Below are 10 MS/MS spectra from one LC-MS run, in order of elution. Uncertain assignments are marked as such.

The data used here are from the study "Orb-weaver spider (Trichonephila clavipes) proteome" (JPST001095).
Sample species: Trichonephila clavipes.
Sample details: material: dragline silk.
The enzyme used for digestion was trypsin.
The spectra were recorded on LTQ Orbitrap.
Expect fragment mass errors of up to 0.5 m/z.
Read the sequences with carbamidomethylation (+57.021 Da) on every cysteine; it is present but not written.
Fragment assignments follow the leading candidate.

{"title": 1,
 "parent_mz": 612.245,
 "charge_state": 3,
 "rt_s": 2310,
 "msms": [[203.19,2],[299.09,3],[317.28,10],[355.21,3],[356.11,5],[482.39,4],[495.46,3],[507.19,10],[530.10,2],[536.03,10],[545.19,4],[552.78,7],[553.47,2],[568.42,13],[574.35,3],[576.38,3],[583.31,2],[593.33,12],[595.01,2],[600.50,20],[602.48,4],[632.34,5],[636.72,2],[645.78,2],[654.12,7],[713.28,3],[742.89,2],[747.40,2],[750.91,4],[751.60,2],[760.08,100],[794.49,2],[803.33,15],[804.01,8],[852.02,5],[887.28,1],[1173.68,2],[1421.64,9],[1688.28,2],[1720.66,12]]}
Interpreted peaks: 545.19 y5+, 632.34 y6+ +S, 747.40 y7+ +D, 495.46 y10++ +KGG, 552.78 y11++ +D, 654.12 y13++ +SD, 1421.64 y14+ +D, 760.08 y15++ +P, 803.33 y16++ +S, 1720.66 y17+ +D, 574.35 y17+++, 317.28 b4+, 602.48 b13++, 750.91 y15-H2O++, 852.02 y17-H2O++, 568.42 y17-H2O+++, 299.09 b4-H2O+, 713.28 b8-H2O+, 507.19 y15+++ or b11-H2O++, 536.03 y16+++ or b12-H2O++, 593.33 b13-H2O++ or y18+++
Candidate: GGDSPDSDDKGGDSPDADK 99%
Monoisotopic mass: 1833.7137 Da
Protein: Uncharacterized protein (TNCV_844411, A0A8X7BLG6)
Position in protein: 1224-1242
Organism: Trichonephila clavipes

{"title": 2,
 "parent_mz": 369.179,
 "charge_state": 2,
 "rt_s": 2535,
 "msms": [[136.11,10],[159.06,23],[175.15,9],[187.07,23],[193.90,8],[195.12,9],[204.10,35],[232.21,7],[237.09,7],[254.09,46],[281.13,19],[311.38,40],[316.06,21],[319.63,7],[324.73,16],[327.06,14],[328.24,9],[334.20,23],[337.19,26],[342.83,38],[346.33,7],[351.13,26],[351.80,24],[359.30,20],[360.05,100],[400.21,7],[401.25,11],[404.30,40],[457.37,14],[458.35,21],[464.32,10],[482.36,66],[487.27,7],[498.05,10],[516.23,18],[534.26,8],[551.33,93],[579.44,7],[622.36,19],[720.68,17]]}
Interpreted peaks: 204.10 y2+ +GK, 404.30 y4+ +SL, 551.33 y5+ +M(ox), 622.36 y6+ +A, 187.07 b2+ +N(deam)A, 334.20 b3+ +M(ox), 534.26 b5+ +SL, 316.06 b3-H2O+, 516.23 b5-H2O+, 159.06 a2+, 360.05 parent-H2O++
Candidate: N(deam)AM(ox)SLGK 95%
Monoisotopic mass: 736.3425 Da
Protein: Spider silk-constituting element SpiCE-NMa1 (SpiCE-NMa1, A0A8X6WFD3)
Position in protein: 180-186
Organism: Trichonephila clavipes

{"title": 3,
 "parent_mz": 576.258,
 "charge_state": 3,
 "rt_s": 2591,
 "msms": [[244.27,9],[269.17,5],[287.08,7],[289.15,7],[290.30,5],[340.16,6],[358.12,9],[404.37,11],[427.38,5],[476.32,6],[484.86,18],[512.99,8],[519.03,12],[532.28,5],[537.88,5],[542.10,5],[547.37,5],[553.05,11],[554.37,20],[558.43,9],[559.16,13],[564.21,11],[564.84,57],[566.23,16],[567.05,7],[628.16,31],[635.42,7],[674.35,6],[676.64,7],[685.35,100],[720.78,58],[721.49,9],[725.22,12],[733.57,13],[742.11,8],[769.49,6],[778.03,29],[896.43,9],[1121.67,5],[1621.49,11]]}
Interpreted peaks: 244.27 y2+ +PK, 554.37 y5+ +PNV, 725.22 y7+ +GN, 427.38 y8++ +K, 484.86 y9++ +D, 542.10 y10++ +N(deam), 628.16 y12++ +DG, 685.35 y13++ +N, 720.78 y14++ +A, 778.03 y15++ +N, 519.03 y15+++, 287.08 b3+ +DGN, 358.12 b4+ +A, 512.99 y15-H2O+++, 269.17 b3-H2O+, 340.16 b4-H2O+, 733.57 b15-H2O++, 559.16 a6+
Candidate: DGNANDGN(deam)DKGNPNVPK 75%; alternatively DGNAN(deam)DGNDKGNPNVPK 20%
Positional isomers that this scan does not fully resolve.
Protein: Uncharacterized protein (TNCV_844411, A0A8X7BLG6)
Position in protein: 500-516
Organism: Trichonephila clavipes

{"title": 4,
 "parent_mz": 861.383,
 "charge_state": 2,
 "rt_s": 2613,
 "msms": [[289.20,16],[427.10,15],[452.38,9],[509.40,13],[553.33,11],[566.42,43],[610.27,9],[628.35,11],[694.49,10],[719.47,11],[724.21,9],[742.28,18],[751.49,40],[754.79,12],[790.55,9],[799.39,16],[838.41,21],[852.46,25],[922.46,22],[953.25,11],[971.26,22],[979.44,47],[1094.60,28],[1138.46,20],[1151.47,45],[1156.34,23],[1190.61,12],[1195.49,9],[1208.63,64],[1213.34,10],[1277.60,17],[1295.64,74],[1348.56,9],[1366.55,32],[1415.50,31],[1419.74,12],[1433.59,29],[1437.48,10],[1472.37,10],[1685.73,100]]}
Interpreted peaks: 289.20 y3+ +GGR, 452.38 y4+ +Y, 509.40 y5+ +G, 566.42 y6+ +G, 694.49 y7+ +Q, 751.49 y8+ +G, 922.46 y10+ +GN, 979.44 y11+ +G, 1094.60 y12+ +N(deam), 1151.47 y13+ +G, 1208.63 y14+ +G, 1295.64 y15+ +S, 1366.55 y16+ +A, 1437.48 y17+ +A, 719.47 y17++, 754.79 y18++ +A, 790.55 y19++ +A, 427.10 b6+, 628.35 b9+ +SGG, 971.26 b13+, 1156.34 b15+ +GQ, 1213.34 b16+ +G, 1433.59 b18+ +GY, 1277.60 y15-H2O+, 1348.56 y16-H2O+, 1419.74 y17-H2O+, 553.33 b8-H2O+, 610.27 b9-H2O+, 953.25 b13-H2O+, 1138.46 b15-H2O+, 1195.49 b16-H2O+, 1415.50 b18-H2O+, 852.46 parent-H2O++
Candidate: AAAAAASGGN(deam)GGNGQGGYGGR 55%; alternatively AAAAAASGGNGGN(deam)GQGGYGGR 45%
Positional isomers that this scan does not fully resolve.
Protein: Major ampullate spidroin 1B variant 1 (MaSp1B1, A0A8X6WIH2)
Organism: Trichonephila clavipes

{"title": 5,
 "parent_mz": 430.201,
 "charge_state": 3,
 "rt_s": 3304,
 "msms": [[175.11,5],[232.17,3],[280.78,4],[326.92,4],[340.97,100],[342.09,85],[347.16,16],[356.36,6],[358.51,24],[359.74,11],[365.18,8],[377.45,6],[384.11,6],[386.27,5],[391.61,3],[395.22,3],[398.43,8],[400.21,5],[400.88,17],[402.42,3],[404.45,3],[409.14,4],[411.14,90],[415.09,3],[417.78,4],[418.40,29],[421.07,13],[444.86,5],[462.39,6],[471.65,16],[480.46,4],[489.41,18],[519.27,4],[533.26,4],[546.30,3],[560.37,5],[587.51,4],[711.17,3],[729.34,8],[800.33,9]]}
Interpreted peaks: none
Candidate: unknown

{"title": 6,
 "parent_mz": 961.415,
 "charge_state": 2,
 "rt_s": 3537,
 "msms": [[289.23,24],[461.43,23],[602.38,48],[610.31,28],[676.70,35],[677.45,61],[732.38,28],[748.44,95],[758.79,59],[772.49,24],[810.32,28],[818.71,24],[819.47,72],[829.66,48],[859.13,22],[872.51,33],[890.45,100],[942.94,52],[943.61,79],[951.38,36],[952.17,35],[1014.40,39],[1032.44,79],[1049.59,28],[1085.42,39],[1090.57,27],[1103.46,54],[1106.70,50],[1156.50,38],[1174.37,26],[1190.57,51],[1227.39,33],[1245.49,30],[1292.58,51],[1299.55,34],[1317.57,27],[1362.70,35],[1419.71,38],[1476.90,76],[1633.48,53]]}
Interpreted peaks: 289.23 y3+ +GGR, 461.43 y5+ +GN(deam), 677.45 y7+ +SE, 748.44 y8+ +A, 1032.44 y12+, 1190.57 y14+ +SA, 1362.70 y16+ +GD, 1419.71 y17+ +G, 758.79 y18++ +P, 732.38 b9+, 1174.37 b15+, 1245.49 b16+ +A, 1156.50 b15-H2O+, 819.47 y9+ or b10+, 872.51 b11-H2O+ or y10-H2O+, 890.45 y10+ or b11+, 1103.46 y13+ or b14+
Candidate: FGSGGPGGDSAAAAAASEGN(deam)GGR 95%
Monoisotopic mass: 1920.8198 Da
Protein: Major ampullate spidroin 1B variant 1 (MaSp1B1, A0A8X6WIH2)
Position in protein: 912-934
Organism: Trichonephila clavipes

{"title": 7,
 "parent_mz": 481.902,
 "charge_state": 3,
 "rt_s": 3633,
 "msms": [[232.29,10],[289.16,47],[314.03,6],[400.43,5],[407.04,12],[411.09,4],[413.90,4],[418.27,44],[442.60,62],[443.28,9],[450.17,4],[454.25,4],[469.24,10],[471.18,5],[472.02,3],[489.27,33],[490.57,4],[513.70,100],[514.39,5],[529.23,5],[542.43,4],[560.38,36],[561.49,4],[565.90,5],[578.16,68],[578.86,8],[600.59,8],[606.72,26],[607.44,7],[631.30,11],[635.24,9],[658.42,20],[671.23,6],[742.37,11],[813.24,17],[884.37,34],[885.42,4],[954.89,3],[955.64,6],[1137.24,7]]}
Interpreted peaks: 232.29 y2+ +GR, 289.16 y3+ +G, 418.27 y4+ +E, 489.27 y5+ +A, 560.38 y6+ +A, 631.30 y7+ +A, 742.37 b8+, 813.24 b9+ +A, 407.04 b9++, 884.37 b10+ +A, 442.60 b10++, 955.64 b11+ +A, 513.70 b12++ +A, 578.16 b13++ +E, 606.72 b14++ +G, 635.24 b15++ +G, 542.43 y6-H2O+, 469.24 b11-H2O++, 561.49 y6+ M+1, 885.42 b10+ M+1
Candidate: GPGGE(me)SRSAAAAEGGR 65%; alternatively GPGGESR(me)SAAAAEGGR 20%
Positional isomers that this scan does not fully resolve.
Protein: Major ampullate spidroin 3C variant 1 (MaSp3C1, A0A8X7BMM6)
Position in protein: 1241-1256
Organism: Trichonephila clavipes

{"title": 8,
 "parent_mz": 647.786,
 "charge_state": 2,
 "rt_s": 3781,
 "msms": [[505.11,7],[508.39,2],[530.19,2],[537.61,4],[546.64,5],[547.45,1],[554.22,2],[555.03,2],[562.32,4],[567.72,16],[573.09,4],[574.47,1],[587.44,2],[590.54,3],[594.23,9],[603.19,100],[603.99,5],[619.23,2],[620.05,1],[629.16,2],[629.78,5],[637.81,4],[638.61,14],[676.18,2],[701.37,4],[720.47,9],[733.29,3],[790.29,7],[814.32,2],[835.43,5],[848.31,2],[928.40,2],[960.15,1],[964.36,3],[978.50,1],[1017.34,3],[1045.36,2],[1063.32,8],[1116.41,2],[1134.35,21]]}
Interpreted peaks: 790.29 y11+, 1017.34 y14+ +GGL, 505.11 b6+, 1063.32 b14+, 1134.35 b15+ +A, 1116.41 b15-H2O+, 964.36 a13+, 638.61 parent-H2O++
Candidate: GGYGGLGGGGDSGAAAA 99%
Monoisotopic mass: 1293.5586 Da
Protein: Major ampullate spidroin 3B variant 3 (MaSp3B3, A0A8X6WIM3)
Position in protein: 2059-2075
Organism: Trichonephila clavipes

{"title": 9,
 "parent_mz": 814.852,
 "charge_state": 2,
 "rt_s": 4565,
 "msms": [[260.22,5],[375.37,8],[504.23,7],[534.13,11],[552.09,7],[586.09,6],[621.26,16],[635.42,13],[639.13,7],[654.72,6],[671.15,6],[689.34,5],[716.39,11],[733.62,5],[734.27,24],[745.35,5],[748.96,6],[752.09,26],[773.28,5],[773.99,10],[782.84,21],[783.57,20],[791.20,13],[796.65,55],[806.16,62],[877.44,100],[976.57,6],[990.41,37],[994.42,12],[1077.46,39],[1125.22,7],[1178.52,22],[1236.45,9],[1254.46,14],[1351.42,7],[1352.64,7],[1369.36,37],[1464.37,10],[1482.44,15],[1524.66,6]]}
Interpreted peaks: 260.22 y2+ +LK, 375.37 y3+ +D, 504.23 y4+ +E, 635.42 y5+ +M, 877.44 y8+ +GGQ, 990.41 y9+ +L, 1077.46 y10+ +S, 1178.52 y11+ +T, 552.09 b5+, 639.13 b6+ +S, 752.09 b7+ +L, 994.42 b10+ +GGQ, 1125.22 b11+ +M, 1254.46 b12+ +E, 1369.36 b13+ +D, 1482.44 b14+ +L, 745.35 y6-H2O+, 534.13 b5-H2O+, 621.26 b6-H2O+, 734.27 b7-H2O+, 791.20 b8-H2O+, 976.57 b10-H2O+, 1236.45 b12-H2O+, 1351.42 b13-H2O+, 1464.37 b14-H2O+, 806.16 parent-H2O++
Candidate: MGDM(ox)TSLGGQMEDLK 80%; alternatively M(ox)GDMTSLGGQMEDLK 20%
Positional isomers that this scan does not fully resolve.
Protein: Spider silk-constituting element SpiCE-NMa1 (SpiCE-NMa1, A0A8X6WFD3)
Position in protein: 126-140
Organism: Trichonephila clavipes

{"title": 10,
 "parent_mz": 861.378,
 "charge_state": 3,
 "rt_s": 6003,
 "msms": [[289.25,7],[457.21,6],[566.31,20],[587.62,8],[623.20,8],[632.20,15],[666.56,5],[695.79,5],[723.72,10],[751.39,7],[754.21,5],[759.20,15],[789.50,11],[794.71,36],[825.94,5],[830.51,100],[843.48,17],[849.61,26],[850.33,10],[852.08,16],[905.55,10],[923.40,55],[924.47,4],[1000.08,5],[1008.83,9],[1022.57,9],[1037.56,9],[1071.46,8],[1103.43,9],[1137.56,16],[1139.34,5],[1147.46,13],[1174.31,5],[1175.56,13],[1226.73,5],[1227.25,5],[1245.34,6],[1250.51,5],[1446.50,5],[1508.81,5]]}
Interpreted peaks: 289.25 y3+ +GGR, 566.31 y6+ +GGY, 751.39 y8+ +GQ, 923.40 y10+ +GN(deam), 1022.57 y11+ +V, 1250.51 y14+ +GGN, 1103.43 b14+, 587.62 b15++ +A, 623.20 b16++ +A, 723.72 b19++ +SGG, 830.51 b21++ +NV, 1008.83 b25++, 1037.56 b26++ +G, 1147.46 b28++ +GY, 1175.56 y13-H2O+, 1000.08 b25-H2O++, 924.47 y10+ M+1
Candidate: FGSGGPGGDSAAAAAASGGNVGN(deam)GQGGYGGR 85%
Monoisotopic mass: 2581.1178 Da
Protein: Major ampullate spidroin 1B variant 1 (MaSp1B1, A0A8X6WIH2)
Position in protein: 628-658
Organism: Trichonephila clavipes